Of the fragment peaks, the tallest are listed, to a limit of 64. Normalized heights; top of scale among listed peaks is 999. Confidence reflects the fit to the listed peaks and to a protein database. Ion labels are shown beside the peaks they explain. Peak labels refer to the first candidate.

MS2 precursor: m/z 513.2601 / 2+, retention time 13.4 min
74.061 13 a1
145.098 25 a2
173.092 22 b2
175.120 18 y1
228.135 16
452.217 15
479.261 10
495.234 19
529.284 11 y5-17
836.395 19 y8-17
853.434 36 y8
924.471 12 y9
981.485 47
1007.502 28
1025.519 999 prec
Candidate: TASGYGGTRR, probability 0.90
Mods: none
Elemental formula: C41H68N16O15
Calculated mass: 1024.5050 Da
Matched intensity: 90%
Cleavages seen: 3 of 9
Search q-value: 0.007
Observed mass: 1024.506 Da
Residues the ladder does not order: S3-R9

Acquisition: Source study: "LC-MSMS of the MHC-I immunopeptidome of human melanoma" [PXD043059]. Sampled organism(s): Homo sapiens. Conditions of this sample: extract: MHC class I immunoprecipitated peptides. Which protease was used? None; the peptides were measured undigested. Instrument = orbitrap.